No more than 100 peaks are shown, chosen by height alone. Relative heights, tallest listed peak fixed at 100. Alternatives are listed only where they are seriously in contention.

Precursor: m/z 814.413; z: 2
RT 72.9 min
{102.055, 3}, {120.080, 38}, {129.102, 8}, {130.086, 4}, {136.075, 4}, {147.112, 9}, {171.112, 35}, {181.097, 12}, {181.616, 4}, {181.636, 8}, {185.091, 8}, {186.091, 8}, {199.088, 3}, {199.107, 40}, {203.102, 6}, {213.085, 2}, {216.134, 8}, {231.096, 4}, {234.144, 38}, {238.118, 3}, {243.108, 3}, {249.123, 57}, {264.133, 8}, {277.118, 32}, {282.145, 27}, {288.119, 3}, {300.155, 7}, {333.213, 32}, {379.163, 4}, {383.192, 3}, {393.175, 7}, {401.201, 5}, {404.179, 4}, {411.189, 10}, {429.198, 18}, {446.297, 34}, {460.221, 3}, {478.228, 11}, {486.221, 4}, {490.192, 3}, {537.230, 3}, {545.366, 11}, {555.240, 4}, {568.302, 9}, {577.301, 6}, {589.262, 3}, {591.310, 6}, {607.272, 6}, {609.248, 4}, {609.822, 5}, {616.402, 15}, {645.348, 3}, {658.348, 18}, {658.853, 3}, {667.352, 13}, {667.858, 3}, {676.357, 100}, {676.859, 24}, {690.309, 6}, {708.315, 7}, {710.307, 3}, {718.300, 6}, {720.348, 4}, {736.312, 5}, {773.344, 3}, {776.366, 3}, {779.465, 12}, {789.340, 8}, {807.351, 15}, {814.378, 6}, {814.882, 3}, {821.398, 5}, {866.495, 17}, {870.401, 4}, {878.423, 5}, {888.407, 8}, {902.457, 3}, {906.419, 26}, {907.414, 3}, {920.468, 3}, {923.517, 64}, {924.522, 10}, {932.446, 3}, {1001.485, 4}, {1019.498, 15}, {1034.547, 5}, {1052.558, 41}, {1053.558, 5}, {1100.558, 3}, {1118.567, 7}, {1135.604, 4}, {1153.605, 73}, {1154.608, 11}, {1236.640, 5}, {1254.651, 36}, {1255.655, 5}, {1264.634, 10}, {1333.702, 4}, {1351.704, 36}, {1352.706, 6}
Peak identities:
147.112 → y1
234.144 → y2
333.213 → y3
446.297 → y4
545.366 → y5
616.402 → y6
779.465 → y7
866.495 → y8
923.517 → y9
1052.558 → y10
1153.605 → y11
1254.651 → y12
1351.704 → y13
676.357 → y13++
277.118 → b2
129.102 → y1-H2O
130.086 → y1-NH3
216.134 → y2-H2O
1034.547 → y10-H2O
1135.604 → y11-H2O
568.302 → y11-H2O++
1236.640 → y12-H2O
1333.702 → y13-H2O
667.352 → y13-H2O++
249.123 → a2
171.112 → int AV
181.097 → int PT-H2O
185.091 → int TT-H2O
199.107 → int PT
203.102 → int TT
213.085 → int TE-H2O
231.096 → int TE
282.145 → int PTT-H2O
288.119 → int TEG
300.155 → int PTT
379.163 → int GSYA
429.198 → int EPTT
486.221 → int PTTEG
102.055 → imm(E)
120.080 → imm(F)
136.075 → imm(Y)
667.858 → y13-H2O++ iso1
676.859 → y13++ iso1
924.522 → y9 iso1
1053.558 → y10 iso1
1154.608 → y11 iso1
1255.655 → y12 iso1
1352.706 → y13 iso1
What it could be:
- FEPTTEGSYAVIVSK, 0.99
PTMs: none
Theoretical neutral mass: 1626.8141 Da
Explained intensity: 75%
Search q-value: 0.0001
Cleavage: one end was not made by the enzyme
Order not fixed by the main ion series: F1-E2

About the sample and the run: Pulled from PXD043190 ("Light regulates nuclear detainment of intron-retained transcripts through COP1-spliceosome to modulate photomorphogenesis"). In terms of species, the sample is from Arabidopsis thaliana. Immunoprecipitation of tagged DCS proteins, on-bead Lys-C/trypsin digestion, StageTip cleanup; Easy-nLC 1200 with a 35 cm C18 column, 75 min gradient; Orbitrap Eclipse DDA with HCD fragmentation and ion-trap MS2. Recorded for this sample: genotype: DCS1 overexpression (YFP tag); treatment: immunoprecipitation bait DCS1 (YFP tag). Cleaved with trypsin. The fragments were produced by HCD.